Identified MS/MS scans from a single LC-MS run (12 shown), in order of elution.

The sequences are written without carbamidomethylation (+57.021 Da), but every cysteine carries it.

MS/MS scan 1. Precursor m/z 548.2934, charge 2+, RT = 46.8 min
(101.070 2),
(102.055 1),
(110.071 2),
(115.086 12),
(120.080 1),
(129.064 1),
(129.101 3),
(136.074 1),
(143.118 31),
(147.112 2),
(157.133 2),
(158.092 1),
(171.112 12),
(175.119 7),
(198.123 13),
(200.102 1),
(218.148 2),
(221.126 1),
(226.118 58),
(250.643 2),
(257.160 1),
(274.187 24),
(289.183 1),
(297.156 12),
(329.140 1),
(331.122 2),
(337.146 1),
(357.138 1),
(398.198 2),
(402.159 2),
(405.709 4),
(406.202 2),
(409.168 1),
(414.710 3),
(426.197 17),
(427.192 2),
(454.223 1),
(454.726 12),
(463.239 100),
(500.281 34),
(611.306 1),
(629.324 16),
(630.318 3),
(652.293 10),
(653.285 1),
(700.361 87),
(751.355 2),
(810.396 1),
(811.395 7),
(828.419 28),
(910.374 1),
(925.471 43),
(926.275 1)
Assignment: AVPQAEPEVR - very high
Assignments: 463.239 = y8++ | 700.361 = y6 | 226.118 = int. PQ | 925.471 = y8 | 500.281 = y4 | 143.118 = a2 | 828.419 = y7 | 274.187 = y2 | 426.197 = int. PQAE | 629.324 = y5 | 198.123 = int. PQ-CO | 454.726 = y8-NH3++ | 171.112 = b2 | 297.156 = int. PQA | 652.293 = int. PQAEPE | 811.395 = y7-NH3 | 175.119 = y1 | 405.709 = y7-H2O++ | 414.710 = y7++ | 406.202 = y7-NH3++ | 101.070 = Q immonium | 257.160 = y2-NH3 | 200.102 = int. QA | 102.055 = E immonium | 158.092 = y1-NH3

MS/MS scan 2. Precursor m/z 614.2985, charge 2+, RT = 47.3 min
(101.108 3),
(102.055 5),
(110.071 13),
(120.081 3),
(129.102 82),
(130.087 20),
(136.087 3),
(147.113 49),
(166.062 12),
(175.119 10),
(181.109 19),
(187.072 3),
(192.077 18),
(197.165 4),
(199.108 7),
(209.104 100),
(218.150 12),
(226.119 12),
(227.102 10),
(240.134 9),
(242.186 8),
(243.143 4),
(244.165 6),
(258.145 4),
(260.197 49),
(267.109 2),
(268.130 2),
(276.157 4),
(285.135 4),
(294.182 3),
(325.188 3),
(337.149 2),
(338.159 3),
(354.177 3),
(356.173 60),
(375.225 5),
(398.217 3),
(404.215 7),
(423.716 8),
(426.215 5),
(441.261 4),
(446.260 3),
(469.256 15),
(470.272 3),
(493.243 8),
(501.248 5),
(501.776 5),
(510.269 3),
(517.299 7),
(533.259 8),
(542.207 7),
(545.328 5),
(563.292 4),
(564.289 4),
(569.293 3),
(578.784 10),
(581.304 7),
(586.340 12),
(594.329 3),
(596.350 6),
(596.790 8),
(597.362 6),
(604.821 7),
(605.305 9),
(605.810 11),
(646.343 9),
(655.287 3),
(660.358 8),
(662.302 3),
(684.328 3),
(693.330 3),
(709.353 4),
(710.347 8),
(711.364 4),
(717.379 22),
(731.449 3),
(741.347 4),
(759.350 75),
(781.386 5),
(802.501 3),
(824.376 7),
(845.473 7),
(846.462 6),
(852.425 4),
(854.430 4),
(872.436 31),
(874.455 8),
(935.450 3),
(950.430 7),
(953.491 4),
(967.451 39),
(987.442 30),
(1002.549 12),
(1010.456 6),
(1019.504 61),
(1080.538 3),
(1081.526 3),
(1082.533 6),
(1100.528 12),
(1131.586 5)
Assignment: AHFLPEEGEAK - high
Assignments: 209.104 = b2 | 129.102 = y1-H2O | 759.350 = y7 | 1019.504 = y9 | 356.173 = b3 | 147.113 = y1 | 872.436 = y8 | 130.087 = y1-NH3 | 181.109 = a2 | 469.256 = b4 | 110.071 = H immonium | 218.150 = y2 | 605.810 = prec-H2O++ M+1 | 227.102 = int. PE | 578.784 = y10++ | 605.305 = prec-H2O++ | 533.259 = y5 | 199.108 = int. PE-CO | 542.207 = int. PEEGE | 404.215 = y4 | 1010.456 = b9 | 102.055 = E immonium | 501.248 = y9-H2O++ | 741.347 = y7-H2O | 854.430 = y8-H2O | 441.261 = a4 | 285.135 = int. HF | 101.108 = K immonium | 338.159 = b3-H2O | 120.081 = F immonium | 662.302 = y6 | 398.217 = int. HFL | 187.072 = int. EG
Likely co-fragmented peptide: KIYDDQTAFK/2 at m/z 614.81, with 242.186 = b2 | 294.182 = y2 | 594.329 = y5 | 709.353 = y6 | 824.376 = y7 | 935.450 = b8 | 987.442 = y8 | 1100.528 = y9

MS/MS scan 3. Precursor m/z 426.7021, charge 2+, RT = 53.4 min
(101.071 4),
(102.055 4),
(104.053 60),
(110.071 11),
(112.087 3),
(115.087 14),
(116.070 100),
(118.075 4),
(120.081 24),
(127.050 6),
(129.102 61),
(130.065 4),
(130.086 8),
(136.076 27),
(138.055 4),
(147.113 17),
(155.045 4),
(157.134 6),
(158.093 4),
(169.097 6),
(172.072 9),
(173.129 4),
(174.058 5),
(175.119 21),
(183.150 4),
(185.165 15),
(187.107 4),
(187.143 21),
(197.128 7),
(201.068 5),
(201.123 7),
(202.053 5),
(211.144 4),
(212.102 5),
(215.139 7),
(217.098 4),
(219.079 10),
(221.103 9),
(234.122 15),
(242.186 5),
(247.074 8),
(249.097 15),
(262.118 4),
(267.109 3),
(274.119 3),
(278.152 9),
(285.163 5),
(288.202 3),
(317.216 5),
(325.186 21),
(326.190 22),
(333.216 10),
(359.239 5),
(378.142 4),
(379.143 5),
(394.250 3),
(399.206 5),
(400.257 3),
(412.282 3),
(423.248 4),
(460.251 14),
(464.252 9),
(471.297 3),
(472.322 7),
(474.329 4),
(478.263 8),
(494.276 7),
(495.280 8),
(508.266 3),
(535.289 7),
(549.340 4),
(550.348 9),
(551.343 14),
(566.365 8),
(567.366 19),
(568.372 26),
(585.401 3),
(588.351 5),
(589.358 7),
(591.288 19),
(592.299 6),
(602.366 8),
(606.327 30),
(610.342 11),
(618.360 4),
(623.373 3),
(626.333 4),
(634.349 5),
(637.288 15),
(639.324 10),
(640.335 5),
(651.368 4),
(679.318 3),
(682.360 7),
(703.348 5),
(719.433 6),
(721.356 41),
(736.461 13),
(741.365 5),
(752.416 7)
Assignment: MDGASLMK - high
Assignments: 129.102 = y1-H2O | 104.053 = M immonium | 721.356 = y7 | 606.327 = y6 | 147.113 = y1 | 219.079 = a2 | 278.152 = y2 | 247.074 = b2 | 478.263 = y4 | 130.086 = y1-NH3 | 703.348 = y7-H2O

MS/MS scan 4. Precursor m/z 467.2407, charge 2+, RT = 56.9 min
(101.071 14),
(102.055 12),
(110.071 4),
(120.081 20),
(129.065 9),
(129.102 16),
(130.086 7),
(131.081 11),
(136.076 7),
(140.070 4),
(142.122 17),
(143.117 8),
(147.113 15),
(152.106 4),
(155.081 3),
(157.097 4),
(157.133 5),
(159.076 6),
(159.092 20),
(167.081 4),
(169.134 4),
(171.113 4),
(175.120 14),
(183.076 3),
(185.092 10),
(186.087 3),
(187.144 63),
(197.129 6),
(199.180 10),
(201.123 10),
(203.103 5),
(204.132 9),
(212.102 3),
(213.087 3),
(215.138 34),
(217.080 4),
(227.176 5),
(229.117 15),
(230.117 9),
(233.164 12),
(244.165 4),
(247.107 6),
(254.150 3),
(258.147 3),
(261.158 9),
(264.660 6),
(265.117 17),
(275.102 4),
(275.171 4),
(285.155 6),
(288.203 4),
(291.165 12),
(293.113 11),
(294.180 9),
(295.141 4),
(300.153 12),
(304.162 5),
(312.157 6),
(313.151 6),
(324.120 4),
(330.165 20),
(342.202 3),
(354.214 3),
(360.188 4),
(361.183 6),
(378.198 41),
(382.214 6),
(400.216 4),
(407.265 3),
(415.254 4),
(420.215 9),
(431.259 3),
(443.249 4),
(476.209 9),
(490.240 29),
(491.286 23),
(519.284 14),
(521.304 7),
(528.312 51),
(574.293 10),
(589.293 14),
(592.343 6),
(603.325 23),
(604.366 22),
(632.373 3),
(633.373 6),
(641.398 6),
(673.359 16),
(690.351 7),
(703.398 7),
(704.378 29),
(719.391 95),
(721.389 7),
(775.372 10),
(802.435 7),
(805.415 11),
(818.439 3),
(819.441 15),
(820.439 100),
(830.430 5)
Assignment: GATTIWER - high
Assignments: 490.240 = y3 | 704.378 = y5 | 603.325 = y4 | 159.092 = W immonium | 101.071 = a2 | 175.120 = y1 | 102.055 = E immonium | 805.415 = y6 | 129.065 = b2 | 230.117 = b3 | 313.151 = b4-H2O | 304.162 = y2 | 212.102 = b3-H2O
Likely co-fragmented peptide: ITDLISSGK/2 at m/z 467.26, with 147.113 = y1 | 204.132 = y2 | 215.138 = b2 | 291.165 = y3 | 330.165 = b3 | 378.198 = y4 | 443.249 = b4 | 491.286 = y5 | 604.366 = y6 | 719.391 = y7 | 820.439 = y8

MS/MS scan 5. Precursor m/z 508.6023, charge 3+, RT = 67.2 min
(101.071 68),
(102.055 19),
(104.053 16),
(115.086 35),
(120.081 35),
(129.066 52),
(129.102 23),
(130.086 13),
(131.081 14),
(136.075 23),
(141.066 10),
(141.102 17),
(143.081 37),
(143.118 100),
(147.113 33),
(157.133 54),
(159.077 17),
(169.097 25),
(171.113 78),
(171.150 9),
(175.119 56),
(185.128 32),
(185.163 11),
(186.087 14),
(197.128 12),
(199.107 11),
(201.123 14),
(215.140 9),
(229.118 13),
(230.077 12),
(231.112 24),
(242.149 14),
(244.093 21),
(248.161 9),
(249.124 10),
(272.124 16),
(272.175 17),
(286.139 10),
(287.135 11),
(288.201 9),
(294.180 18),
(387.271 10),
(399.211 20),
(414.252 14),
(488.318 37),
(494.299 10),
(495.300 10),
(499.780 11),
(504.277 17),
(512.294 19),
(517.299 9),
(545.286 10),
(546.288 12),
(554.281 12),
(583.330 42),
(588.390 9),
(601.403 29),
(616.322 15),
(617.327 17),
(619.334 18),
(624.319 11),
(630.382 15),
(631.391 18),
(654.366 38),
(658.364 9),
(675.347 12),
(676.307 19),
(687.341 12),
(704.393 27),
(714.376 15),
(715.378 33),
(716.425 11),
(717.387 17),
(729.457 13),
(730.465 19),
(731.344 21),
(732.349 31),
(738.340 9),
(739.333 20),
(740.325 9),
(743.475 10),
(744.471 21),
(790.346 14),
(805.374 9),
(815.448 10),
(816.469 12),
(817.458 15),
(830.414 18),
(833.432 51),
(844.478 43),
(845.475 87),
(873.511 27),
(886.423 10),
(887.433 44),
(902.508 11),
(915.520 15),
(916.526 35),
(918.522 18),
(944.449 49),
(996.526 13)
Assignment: ASQLQDNLAALSHR - high
Assignments: 101.071 = Q immonium | 175.119 = y1 | 583.330 = y5 | 654.366 = y6 | 399.211 = y3 | 739.333 = b7-H2O | 512.294 = y4 | 619.334 = y11++ | 159.077 = b2 | 131.081 = a2 | 996.526 = y9 | 675.347 = b13++ | 554.281 = y10-NH3++ | 287.135 = b3 | 141.066 = b2-H2O | 740.325 = b7-NH3
Likely co-fragmented peptide: VADQITVLR/2 at m/z 507.80, with 171.113 = b2 | 286.139 = b3 | 288.201 = y2 | 387.271 = y3 | 488.318 = y4 | 601.403 = y5 | 729.457 = y6 | 915.520 = y8

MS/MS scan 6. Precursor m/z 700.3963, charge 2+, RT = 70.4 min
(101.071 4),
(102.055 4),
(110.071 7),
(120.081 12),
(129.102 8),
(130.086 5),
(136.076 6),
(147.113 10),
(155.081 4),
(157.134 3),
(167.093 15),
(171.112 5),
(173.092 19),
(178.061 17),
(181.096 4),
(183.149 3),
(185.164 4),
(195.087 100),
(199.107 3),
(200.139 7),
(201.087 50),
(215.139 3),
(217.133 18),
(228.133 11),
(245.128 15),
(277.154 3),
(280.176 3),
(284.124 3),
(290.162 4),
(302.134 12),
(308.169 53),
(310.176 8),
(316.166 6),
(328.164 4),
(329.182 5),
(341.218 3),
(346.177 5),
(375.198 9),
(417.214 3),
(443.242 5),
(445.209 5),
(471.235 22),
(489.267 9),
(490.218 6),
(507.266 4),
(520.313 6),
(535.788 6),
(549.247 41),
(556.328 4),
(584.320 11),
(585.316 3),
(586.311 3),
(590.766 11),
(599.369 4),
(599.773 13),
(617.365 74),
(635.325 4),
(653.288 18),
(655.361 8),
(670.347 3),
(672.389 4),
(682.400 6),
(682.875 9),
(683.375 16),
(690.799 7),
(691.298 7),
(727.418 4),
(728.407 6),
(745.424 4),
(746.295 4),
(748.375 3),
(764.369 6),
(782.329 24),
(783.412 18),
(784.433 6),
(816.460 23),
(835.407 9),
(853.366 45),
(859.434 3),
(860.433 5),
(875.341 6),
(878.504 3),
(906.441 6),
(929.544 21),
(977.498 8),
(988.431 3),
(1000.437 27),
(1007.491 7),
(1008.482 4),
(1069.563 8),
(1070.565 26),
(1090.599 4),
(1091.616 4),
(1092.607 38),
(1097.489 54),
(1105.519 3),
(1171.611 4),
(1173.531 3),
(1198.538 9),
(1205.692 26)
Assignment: GHLYIAQPPLYK - high
Assignments: 195.087 = b2 | 617.365 = y5 | 308.169 = b3 | 1092.607 = y9 | 1205.692 = y10 | 816.460 = y7 | 471.235 = b4 | 929.544 = y8 | 783.412 = b7 | 167.093 = a2 | 584.320 = b5 | 147.113 = y1 | 489.267 = b9++ | 310.176 = y2 | 129.102 = y1-H2O | 655.361 = b6 | 110.071 = H immonium | 136.076 = Y immonium | 520.313 = y4 | 443.242 = a4 | 130.086 = y1-NH3 | 556.328 = a5 | 745.424 = y6 | 101.071 = Q immonium | 290.162 = b3-H2O | 1090.599 = b10 | 277.154 = int. LY | 280.176 = a3
Likely co-fragmented peptide: AETPFAEYDAER/2 at m/z 699.81, with 201.087 = b2 | 302.134 = b3 | 375.198 = y3 | 653.288 = y5 | 782.329 = y6 | 853.366 = y7 | 1000.437 = y8 | 1097.489 = y9 | 1198.538 = y10

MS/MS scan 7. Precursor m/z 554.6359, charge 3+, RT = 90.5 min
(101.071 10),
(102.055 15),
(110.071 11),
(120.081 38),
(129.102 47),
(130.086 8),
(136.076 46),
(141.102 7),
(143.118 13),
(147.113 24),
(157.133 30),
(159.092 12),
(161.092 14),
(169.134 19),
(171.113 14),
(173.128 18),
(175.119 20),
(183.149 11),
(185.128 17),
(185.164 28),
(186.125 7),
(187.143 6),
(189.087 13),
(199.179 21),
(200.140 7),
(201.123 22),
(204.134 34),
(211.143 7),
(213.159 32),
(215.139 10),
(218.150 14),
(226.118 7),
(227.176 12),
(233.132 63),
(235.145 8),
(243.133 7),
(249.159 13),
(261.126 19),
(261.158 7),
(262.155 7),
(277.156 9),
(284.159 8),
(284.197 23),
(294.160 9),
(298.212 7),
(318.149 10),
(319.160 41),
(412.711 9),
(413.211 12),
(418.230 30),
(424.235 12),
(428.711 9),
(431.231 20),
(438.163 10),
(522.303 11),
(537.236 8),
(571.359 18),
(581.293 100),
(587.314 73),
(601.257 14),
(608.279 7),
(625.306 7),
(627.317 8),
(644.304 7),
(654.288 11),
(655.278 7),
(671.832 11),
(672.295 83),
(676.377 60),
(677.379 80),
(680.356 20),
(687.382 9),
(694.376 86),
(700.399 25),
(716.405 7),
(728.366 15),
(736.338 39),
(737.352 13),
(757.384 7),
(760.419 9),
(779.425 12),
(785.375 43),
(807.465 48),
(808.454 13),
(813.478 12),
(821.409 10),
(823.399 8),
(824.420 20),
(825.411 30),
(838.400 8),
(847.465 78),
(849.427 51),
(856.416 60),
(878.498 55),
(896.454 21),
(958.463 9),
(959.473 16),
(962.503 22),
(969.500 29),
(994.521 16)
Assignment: (pyro)-QRPGDAQIIIPVSER - high
Assignments: 587.314 = y5 | 849.427 = b8 | 736.338 = b7 | 700.399 = y6 | 962.503 = b9 | 175.119 = y1 | 102.055 = E immonium | 813.478 = y7 | 101.071 = Q immonium | 294.160 = y5++ | 537.236 = b5 | 608.279 = b6
Likely co-fragmented peptide: DKQGGDAIALLYVDGK/3 at m/z 554.96, with 147.113 = y1 | 204.134 = y2 | 319.160 = y3 | 418.230 = y4 | 581.293 = y5 | 601.257 = b6 | 672.295 = b7 | 694.376 = y6 | 785.375 = b8 | 807.465 = y7 | 856.416 = b9 | 878.498 = y8 | 969.500 = b10

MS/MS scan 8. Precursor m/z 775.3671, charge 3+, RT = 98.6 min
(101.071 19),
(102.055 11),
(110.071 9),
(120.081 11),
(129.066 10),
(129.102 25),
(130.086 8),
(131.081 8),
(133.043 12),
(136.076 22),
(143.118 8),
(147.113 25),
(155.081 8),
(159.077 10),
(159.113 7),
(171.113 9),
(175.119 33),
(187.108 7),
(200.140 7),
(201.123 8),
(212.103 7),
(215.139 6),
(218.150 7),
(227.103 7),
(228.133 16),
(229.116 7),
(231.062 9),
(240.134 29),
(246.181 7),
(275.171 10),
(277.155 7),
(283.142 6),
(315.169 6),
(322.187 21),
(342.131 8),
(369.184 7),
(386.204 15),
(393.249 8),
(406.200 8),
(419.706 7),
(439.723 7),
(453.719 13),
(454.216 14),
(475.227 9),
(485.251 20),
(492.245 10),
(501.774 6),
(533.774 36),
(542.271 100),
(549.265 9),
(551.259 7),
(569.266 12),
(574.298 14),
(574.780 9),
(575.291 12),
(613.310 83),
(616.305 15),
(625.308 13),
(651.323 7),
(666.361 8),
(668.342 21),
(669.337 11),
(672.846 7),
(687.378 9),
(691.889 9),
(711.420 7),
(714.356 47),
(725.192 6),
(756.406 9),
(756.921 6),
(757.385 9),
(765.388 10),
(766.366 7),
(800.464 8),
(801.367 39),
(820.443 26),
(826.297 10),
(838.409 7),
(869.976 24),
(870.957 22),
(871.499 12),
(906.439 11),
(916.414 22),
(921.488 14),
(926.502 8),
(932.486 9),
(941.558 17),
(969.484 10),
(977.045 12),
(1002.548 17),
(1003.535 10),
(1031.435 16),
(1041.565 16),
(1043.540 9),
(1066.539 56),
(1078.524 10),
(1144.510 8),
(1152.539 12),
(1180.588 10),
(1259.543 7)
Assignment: NPGGATAVSTCGANPGM(ox)VSWFVK - high
Assignments: 1066.539 = y9 | 533.774 = y9++ | 147.113 = y1 | 129.102 = y1-H2O | 668.342 = b8 | 485.251 = y8++ | 1002.548 = y9-CH4SO | 569.266 = b7 | 133.043 = C(cam) immonium | 120.081 = F immonium | 969.484 = y8 | 1180.588 = y10 | 130.086 = y1-NH3 | 1144.510 = b13 | 666.361 = y5 | 393.249 = y3 | 212.103 = b2 | 551.259 = b7-H2O | 838.409 = b10-H2O | 246.181 = y2 | 501.774 = y9-CH4SO++

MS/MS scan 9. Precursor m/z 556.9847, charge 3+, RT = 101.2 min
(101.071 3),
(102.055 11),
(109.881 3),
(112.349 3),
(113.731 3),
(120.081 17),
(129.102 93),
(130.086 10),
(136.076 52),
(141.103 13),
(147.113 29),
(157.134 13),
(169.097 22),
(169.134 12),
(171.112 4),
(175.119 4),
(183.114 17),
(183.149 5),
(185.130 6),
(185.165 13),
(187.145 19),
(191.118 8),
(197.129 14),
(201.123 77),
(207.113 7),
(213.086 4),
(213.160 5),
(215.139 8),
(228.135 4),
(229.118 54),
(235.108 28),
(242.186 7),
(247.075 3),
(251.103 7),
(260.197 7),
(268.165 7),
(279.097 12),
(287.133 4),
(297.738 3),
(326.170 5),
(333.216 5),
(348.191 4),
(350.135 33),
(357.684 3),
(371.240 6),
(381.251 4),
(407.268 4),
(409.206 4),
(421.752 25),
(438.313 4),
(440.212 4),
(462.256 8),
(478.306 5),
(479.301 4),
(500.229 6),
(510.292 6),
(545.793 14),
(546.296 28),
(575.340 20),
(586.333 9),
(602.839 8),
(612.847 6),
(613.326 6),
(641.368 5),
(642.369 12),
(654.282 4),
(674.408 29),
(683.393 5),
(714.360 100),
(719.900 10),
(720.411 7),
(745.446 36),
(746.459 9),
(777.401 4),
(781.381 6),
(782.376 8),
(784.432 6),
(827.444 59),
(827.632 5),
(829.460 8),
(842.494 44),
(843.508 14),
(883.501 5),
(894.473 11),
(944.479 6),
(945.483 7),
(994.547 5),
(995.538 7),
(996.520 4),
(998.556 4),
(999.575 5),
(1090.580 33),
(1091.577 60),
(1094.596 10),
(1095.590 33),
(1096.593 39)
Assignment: TIRPMDLPAVIESVK - very high
Assignments: 714.360 = b6 | 129.102 = y1-H2O | 827.444 = b7 | 842.494 = y8 | 745.446 = y7 | 674.408 = y6 | 147.113 = y1 | 421.752 = y8++ | 575.340 = y5 | 187.145 = a2 | 197.129 = b2-H2O | 102.055 = E immonium | 130.086 = y1-NH3 | 1094.596 = b10 | 462.256 = y4 | 215.139 = b2 | 995.538 = b9 | 268.165 = int. PAV | 510.292 = int. PAVIE | 500.229 = int. RPMD | 371.240 = b3 | 333.216 = y3 | 326.170 = int. DLP | 381.251 = int. LPAV | 357.684 = b6++

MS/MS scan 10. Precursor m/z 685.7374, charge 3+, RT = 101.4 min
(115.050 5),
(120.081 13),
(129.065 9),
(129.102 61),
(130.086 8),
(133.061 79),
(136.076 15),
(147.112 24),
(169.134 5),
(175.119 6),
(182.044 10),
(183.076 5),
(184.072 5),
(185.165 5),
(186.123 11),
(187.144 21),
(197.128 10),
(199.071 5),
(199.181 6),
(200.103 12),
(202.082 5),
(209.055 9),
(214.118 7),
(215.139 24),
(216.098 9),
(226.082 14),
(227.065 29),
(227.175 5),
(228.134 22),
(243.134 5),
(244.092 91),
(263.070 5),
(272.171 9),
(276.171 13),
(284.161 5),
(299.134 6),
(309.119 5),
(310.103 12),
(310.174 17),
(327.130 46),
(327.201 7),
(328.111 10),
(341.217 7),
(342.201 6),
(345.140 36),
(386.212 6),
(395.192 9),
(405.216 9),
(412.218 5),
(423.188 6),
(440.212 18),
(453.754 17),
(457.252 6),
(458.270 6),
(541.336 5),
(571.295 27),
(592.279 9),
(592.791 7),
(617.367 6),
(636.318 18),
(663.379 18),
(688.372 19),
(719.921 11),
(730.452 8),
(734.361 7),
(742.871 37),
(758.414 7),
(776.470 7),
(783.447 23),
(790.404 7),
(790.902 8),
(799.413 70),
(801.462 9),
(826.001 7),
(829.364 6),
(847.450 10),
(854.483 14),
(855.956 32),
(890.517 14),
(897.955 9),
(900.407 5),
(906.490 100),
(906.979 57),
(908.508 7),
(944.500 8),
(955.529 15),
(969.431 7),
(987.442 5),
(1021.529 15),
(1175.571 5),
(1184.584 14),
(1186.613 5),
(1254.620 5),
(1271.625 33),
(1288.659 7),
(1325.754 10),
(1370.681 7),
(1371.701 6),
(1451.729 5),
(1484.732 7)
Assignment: FKEVILPLADKLGAAVGASR - high
Assignments: 783.447 = y9-H2O | 688.372 = y8 | 663.379 = y14++ | 890.517 = y18++ | 276.171 = b2 | 120.081 = F immonium | 719.921 = y15++ | 1325.754 = y14 | 801.462 = y9 | 405.216 = b3 | 730.452 = b6 | 776.470 = y16++ | 826.001 = y17++ | 175.119 = y1 | 617.367 = b5
Likely co-fragmented peptide: AQGSEENIASLTAVINANPR/3 at m/z 685.69, with 200.103 = b2 | 272.171 = y2 | 386.212 = y3 | 457.252 = y4 | 571.295 = y5 | 829.364 = b8 | 854.483 = y8 | 900.407 = b9 | 955.529 = y9 | 987.442 = b10

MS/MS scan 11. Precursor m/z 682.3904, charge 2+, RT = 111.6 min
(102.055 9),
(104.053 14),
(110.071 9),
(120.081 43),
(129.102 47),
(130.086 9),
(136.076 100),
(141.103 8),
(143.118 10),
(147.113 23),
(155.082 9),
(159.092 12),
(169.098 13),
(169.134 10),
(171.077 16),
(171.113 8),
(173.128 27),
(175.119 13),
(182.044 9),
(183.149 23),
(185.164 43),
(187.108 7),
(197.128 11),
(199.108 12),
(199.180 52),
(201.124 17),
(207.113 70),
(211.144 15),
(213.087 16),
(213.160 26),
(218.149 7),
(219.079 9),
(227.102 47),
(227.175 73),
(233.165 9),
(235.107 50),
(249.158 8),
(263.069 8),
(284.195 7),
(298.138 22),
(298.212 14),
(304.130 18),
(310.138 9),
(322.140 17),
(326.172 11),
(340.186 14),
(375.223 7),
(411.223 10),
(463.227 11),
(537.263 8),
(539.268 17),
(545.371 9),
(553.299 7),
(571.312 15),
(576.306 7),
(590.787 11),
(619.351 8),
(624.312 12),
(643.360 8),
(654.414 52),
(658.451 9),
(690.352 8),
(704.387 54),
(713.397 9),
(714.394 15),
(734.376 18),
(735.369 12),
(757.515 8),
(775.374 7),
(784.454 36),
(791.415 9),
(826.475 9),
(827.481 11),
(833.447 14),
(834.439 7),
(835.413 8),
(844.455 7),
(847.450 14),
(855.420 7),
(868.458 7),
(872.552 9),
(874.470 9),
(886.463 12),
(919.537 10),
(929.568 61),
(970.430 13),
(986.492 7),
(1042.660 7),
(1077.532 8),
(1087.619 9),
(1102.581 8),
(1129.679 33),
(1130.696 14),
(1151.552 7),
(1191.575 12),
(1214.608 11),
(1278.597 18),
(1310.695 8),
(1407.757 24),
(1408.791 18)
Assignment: YASIGDVIVVSIK - high
Assignments: 136.076 = Y immonium | 207.113 = a2 | 929.568 = y9 | 235.107 = b2 | 129.102 = y1-H2O | 1129.679 = y11 | 147.113 = y1 | 304.130 = b3-H2O | 322.140 = b3 | 658.451 = y6 | 545.371 = y5 | 872.552 = y8 | 130.086 = y1-NH3 | 757.515 = y7 | 1042.660 = y10
Likely co-fragmented peptide: VLAATDPVSGGPM(ox)VDMILDK/3 at m/z 682.35, with 213.160 = b2 | 284.195 = b3 | 375.223 = y3 | 571.312 = b6 | 619.351 = y5 | 734.376 = y6 | 833.447 = y7 | 1077.532 = y9 | 1191.575 = y11

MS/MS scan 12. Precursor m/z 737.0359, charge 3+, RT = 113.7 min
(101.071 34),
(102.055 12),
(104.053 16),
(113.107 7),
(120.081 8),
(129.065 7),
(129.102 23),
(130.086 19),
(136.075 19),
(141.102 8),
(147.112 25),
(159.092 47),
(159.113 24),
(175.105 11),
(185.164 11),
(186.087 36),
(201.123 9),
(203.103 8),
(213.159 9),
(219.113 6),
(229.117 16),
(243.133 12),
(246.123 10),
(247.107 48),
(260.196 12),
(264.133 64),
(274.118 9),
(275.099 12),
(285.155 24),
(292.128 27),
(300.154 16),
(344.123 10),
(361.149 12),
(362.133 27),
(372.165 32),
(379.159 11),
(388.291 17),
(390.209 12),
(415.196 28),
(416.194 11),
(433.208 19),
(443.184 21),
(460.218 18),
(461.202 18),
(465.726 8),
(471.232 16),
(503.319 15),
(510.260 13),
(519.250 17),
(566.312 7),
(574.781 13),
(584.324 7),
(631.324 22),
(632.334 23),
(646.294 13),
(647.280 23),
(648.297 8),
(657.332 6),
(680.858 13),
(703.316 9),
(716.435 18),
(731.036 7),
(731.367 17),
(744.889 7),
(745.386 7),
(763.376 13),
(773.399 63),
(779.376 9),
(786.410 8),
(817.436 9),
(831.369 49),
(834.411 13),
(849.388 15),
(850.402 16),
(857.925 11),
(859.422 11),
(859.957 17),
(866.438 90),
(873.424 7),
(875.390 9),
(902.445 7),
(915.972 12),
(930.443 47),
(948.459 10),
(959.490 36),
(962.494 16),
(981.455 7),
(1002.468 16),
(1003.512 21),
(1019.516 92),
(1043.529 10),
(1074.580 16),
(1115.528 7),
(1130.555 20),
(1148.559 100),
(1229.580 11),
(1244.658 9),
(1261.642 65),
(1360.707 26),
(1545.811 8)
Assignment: QYSVWGQVIEGMDNVDKIK - very high
Assignments: 1148.559 = y10 | 1019.516 = y9 | 866.438 = y15++ | 1261.642 = y11 | 264.133 = a2 | 773.399 = y14++ | 831.369 = b7-H2O | 930.443 = b8-H2O | 159.092 = W immonium | 186.087 = int. GQ | 959.490 = y17++ | 101.071 = a1 | 372.165 = int. WGQ | 292.128 = b2 | 362.133 = b3-NH3 | 1360.707 = y12 | 147.112 = y1 | 285.155 = int. GQV | 647.280 = b5-NH3 | 129.102 = y1-H2O | 631.324 = y11++ | 1130.555 = y10-H2O | 136.075 = Y immonium | 130.086 = y1-NH3 | 716.435 = y6 | 460.218 = b4-H2O | 461.202 = b4-NH3 | 731.367 = prec-NH3+++ | 388.291 = y3 | 104.053 = M immonium | 300.154 = int. IEG | 962.494 = y8 | 471.232 = int. VWGQ | 503.319 = y4 | 849.388 = b7 | 646.294 = b5-H2O | 574.781 = y10++ | 510.260 = y9++ | 680.858 = y12++ | 361.149 = b3-H2O | 260.196 = y2 | 243.133 = int. IE | 102.055 = E immonium | 915.972 = y16++ | 275.099 = b2-NH3 | 379.159 = b3 | 1229.580 = b11-H2O | 185.164 = int. VI-CO | 857.925 = y15-NH3++ | 1043.529 = b9-H2O | 948.459 = b8 | 703.316 = b6-H2O | 274.118 = b2-H2O | 213.159 = int. VI | 731.036 = prec-H2O+++ | 745.386 = y13++ M+1 | 744.889 = y13++
Likely co-fragmented peptide: M(ox)KDLNAADIEGAMAMIEGSAR/3 at m/z 737.35, with 390.209 = y4 | 519.250 = y5 | 632.334 = y6 | 763.376 = y7 | 834.411 = y8 | 875.390 = b8

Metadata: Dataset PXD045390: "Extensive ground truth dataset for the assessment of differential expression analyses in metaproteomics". Proteins were digested with trypsin. MS2 spectra: HCD, acquired on Orbitrap Exploris 480.